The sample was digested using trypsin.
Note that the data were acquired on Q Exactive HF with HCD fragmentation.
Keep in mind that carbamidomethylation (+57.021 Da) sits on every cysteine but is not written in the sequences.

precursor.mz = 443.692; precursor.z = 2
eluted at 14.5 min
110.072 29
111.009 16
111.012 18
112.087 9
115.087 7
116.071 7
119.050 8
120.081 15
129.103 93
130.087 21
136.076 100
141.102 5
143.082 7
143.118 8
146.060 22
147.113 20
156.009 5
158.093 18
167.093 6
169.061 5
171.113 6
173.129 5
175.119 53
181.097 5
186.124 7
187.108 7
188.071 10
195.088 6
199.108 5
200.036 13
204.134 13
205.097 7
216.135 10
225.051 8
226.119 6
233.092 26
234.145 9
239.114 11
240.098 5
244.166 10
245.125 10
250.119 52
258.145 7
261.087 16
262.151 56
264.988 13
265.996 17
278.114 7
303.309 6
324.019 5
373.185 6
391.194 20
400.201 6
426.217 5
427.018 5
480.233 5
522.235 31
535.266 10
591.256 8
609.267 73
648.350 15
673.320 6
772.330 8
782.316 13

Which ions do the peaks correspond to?
| m/z | ion |
|---|---|
| 112.087 | Imm-R-NH3 |
| 136.076 | Imm-Y |
| 158.093 | y1-NH3 |
| 175.119 | y1 |
| 245.125 | y2-NH3 |
| 250.119 | a2 |
| 261.087 | b2-NH3 |
| 262.151 | y2 |
| 278.114 | b2 |
| 373.185 | y3-H2O |
| 391.194 | y3 |
| 522.235 | y4 |
| 591.256 | y5-H2O |
| 609.267 | y5 |
| 772.330 | y6 |

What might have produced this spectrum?
NYSMESR
Match probability: 0.99